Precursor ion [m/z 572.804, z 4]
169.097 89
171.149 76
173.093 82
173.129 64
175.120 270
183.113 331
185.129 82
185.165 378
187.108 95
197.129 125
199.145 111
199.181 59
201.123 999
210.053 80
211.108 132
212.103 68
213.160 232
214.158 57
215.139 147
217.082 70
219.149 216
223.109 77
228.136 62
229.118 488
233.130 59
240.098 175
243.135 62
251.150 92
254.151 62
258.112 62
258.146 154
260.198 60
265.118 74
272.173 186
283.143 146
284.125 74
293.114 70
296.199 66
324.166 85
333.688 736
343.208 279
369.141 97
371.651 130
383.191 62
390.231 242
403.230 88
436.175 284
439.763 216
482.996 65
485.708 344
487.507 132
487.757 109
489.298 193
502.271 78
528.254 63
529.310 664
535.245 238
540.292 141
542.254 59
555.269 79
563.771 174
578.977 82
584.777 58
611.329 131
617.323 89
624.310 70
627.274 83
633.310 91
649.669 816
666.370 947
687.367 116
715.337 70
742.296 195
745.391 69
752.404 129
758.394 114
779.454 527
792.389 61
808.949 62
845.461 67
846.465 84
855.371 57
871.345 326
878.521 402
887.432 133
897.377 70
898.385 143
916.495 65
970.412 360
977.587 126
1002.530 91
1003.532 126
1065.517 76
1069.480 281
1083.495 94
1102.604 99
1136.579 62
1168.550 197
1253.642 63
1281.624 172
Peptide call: EVIPDREEDEVVVIHK[Carboxymethyl]APR [likely]
Marked peaks: int AP (169.097); int VV-CO (171.149); y1 (175.120); int VI-CO (185.165); int VV (199.145); a2 (201.123); b2-H2O (211.108); int VI (213.160); b2 (229.118); int IH (251.150); int K[Carboxymethyl]A (258.146); y2 (272.173); int HK[Carboxymethyl] (324.166); y5 2+ (333.688); y3 (343.208); y6 2+ (390.231); y7 2+ (439.763); y16 4+ (487.507); y16 4+ isotope (487.757); y8 2+ (489.298); y4 (529.310); b9 2+ (542.254); y14 3+ (578.977); y15 3+ (617.323); int PDREE (627.274); y16 3+ (649.669); y5 (666.370); y17 3+ (687.367); int PDREED (742.296); y6 (779.454); y7 (878.521); y8 (977.587); b9 (1083.495)

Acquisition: The study's record names Caenorhabditis elegans and Homo sapiens. Worm lysates were used for GFP-Trap or UV-crosslinked biotinylated-probe mRNA pull-down. Bound proteins were digested on-bead with the iST kit (trypsin) and measured label-free on a Q Exactive HF. The digestion used trypsin. For these measurements the instrument was Q Exactive HF and fragmentation was done by HCD.